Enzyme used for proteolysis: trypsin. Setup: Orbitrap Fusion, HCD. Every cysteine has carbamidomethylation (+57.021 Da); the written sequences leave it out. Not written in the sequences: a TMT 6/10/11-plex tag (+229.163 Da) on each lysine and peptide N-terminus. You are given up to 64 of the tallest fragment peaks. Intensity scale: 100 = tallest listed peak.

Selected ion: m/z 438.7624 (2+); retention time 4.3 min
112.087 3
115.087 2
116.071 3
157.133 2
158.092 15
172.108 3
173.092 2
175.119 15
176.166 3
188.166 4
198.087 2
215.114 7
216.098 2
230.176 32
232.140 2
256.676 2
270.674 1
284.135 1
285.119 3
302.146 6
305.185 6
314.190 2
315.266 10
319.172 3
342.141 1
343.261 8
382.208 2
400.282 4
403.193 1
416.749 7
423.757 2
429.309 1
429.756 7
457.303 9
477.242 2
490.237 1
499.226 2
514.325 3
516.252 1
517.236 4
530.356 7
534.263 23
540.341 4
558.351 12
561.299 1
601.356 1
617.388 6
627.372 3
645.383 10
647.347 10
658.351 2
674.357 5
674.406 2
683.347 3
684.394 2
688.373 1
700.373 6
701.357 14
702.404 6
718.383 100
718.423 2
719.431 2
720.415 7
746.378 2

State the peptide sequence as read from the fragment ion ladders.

Charge 2+ and m/z 438.7624 put the neutral mass of the precursor at 875.510 Da.

In the y series, reading runs from the C-terminus and begins at water plus a proton (19.018):
y1 175.119: +156.101 = R
y2 232.140: +57.021 = G
y3 319.172: +87.032 = S
y5 477.242: +158.070 = a gap consistent with A + S, or G + T
y6 534.263: +57.021 = G
Final y -> MH+: 342.25 = L/I with the terminal +229.16

b ladder, read from the N-terminal end, beginning with a proton (1.007):
b1 343.261: +342.254 = L/I with the terminal +229.16
b2 400.282: +57.021 = G
b3 457.303: +57.021 = G
b4 558.351: +101.048 = T
b5 645.383: +87.032 = S
b6 702.404: +57.021 = G
Gap from the last b ion to MH+ - H2O: 156.10 = R

The sequence assigned to this spectrum is IGGTSGR, and its computed mass is 875.503 Da. The steps do not tell L from I, so the letters chosen there are not shown by the ladders.

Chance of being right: 98%
Annotation: 534.263 is y6, 175.119 is y1, 158.092 is y1-NH3, 558.351 is b4, 315.266 is a1, 645.383 is b5, 457.303 is b3, 343.261 is b1, 530.356 is a4, 215.114 is y2-NH3, 429.756 is parent-H2O++, 617.388 is a5, 702.404 is b6, 302.146 is y3-NH3, 517.236 is y6-NH3, 400.282 is b2, 540.341 is b4-H2O, 112.087 is imm(R-NH3), 627.372 is b5-H2O, 319.172 is y3, 232.140 is y2, 477.242 is y5, 198.087 is internal-GGT-H2O, 674.406 is a6, 216.098 is internal-GGT, 684.394 is b6-H2O, 403.193 is y4-NH3, 516.252 is y6-H2O, 429.309 is a3